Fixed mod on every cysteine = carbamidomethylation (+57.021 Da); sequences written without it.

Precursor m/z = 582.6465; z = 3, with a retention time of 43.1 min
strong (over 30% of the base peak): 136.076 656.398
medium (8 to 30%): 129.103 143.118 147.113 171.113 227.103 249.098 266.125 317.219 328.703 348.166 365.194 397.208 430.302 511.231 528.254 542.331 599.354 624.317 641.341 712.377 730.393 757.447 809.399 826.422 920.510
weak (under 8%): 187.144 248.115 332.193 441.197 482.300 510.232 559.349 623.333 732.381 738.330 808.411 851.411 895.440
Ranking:
  QHVYIANYTPELGLK, probability 0.99
Modifications: none; Monoisotopic mass: 1744.9148 Da; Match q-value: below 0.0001; Protein: Inclusion body protein (GPY51_22950, A0A6L9JX69); Order taken from the database: Q1-H2, G13-L14
Peak labels:
147.113 → y1
317.219 → y3
430.302 → y4
559.349 → y5
656.398 → y6
328.703 → y6^2
757.447 → y7
920.510 → y8
266.125 → b2
365.194 → b3
528.254 → b4
641.341 → b5
712.377 → b6
826.422 → b7
129.103 → y1-18
248.115 → b2-18
249.098 → b2-17
348.166 → b3-17
511.231 → b4-17
623.333 → b5-18
624.317 → b5-17
808.411 → b7-18
809.399 → b7-17
143.118 → LG-28 internal
171.113 → LG internal
227.103 → PE internal
397.208 → PELG internal
136.076 → immonium Y

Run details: The analysed material came from Photorhabdus laumondii. The digestion used trypsin. The instrument was Q Exactive.